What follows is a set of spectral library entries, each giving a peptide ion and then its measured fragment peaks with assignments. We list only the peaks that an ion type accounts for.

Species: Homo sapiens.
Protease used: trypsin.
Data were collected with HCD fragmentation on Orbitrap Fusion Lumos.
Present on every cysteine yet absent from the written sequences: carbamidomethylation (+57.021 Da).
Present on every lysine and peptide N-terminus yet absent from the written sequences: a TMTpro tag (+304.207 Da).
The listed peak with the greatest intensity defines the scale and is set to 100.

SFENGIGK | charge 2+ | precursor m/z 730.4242
(305.214 26) [tag ion] (364.251 8) [a1] (392.245 38) [b1] (451.319 38) [y1] (508.340 100) [y2] (539.314 15) [b2] (621.425 13) [y3] (640.360 11) [a3]
(668.356 43) [b3] (678.445 32) [y4] (721.418 21) [parent-H2O++] (721.910 42) [parent-NH3++] (782.399 34) [b4] (792.488 39) [y5] (839.420 52) [b5] (921.530 15) [y6]
(924.508 26) [a6] (952.504 66) [b6] (1009.525 29) [b7] (1068.598 22) [y7]
Confidence: 0.99

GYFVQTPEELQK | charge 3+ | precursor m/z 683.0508
(120.081 9) [immonium F] (199.107 14) [int. TP] (227.102 30) [int. PE] (228.134 6) [int. VQ] (305.214 9) [tag ion] (328.150 8) [int. TPE] (356.145 45) [int. PEE] (362.235 7) [b1]
(451.319 90) [y1] (457.192 7) [int. TPEE] (469.228 10) [int. PEEL] (524.303 29) [y6++] (525.299 30) [b2] (561.367 7) [y2-H2O] (562.351 25) [y2-NH3] (574.827 6) [y7++]
(579.378 65) [y2] (644.372 10) [a3] (672.367 100) [b3] (692.462 36) [y3] (743.440 8) [a4] (771.435 76) [b4] (821.504 21) [y4] (871.497 6) [a5]
(899.493 62) [b5] (950.546 10) [y5] (972.545 7) [a6] (982.529 10) [b6-H2O] (1000.540 55) [b6] (1047.598 46) [y6]
Confidence: 0.99